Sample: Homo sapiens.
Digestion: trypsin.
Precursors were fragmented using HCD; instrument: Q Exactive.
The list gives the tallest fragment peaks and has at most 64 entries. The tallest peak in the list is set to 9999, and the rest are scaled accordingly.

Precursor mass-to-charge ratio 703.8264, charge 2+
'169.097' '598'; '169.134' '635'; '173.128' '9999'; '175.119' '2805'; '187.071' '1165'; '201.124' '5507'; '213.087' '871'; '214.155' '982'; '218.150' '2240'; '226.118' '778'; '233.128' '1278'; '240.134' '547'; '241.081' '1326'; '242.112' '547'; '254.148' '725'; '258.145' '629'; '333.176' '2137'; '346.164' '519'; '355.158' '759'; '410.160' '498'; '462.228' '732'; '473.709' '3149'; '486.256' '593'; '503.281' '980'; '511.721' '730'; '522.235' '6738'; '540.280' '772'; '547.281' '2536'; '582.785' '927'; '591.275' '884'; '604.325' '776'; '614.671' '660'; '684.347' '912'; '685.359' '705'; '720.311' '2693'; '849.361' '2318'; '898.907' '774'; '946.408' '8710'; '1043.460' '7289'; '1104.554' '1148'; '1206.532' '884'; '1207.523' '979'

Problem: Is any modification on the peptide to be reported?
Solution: No modification to report.

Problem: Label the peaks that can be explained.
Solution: 175.12 (y_1 +R) | 462.23 (y_4 +TGE) | 591.28 (y_5 +E) | 720.31 (y_6 +E) | 849.36 (y_7 +E) | 946.41 (y_8 +P) | 473.71 (y_8²⁺) | 1043.46 (y_9 +P) | 522.24 (y_9²⁺) | 1206.53 (y_10 +Y) | 201.12 (b_2 +TV) | 540.28 (b_5-H2O) | 173.13 (a_2) | 187.07 (internal-GE)

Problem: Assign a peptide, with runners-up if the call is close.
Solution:
1. TVYPPEEETGER | 99%

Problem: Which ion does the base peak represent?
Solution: It is a_2 at m/z 173.128: the first 2 residues (TV), charge 1+, minus CO.

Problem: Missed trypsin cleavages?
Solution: None present.

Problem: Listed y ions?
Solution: y1, y4, y5, y6, y7, y8, y9 and y10.